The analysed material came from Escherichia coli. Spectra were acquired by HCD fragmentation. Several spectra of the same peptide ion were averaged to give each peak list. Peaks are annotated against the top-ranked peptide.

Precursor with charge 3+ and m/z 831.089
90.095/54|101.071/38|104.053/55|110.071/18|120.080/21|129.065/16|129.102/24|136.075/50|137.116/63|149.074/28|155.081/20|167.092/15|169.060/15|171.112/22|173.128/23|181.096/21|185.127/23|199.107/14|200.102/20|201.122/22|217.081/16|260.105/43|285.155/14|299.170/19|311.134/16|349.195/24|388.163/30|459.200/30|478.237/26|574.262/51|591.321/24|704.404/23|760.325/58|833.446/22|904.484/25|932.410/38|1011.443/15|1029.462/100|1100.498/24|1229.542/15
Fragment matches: 591.321 b5-18, 101.071 immonium Q, 104.053 immonium M, 110.071 immonium H, 136.075 immonium Y
Proposed peptide: VMIHQPLGGYQGQATDIEIH(+57.02)AR
Confidence: 25%
Other candidates: VMIH(+57.02)QPLGGYQGQATDIEIHAR (15%); VM(+57.02)IHQPLGGYQGQATDIEIHAR (10%); VMIHQPLGGYQGQATDIE(+57.02)IHAR (5%)
The site of the modification is ambiguous.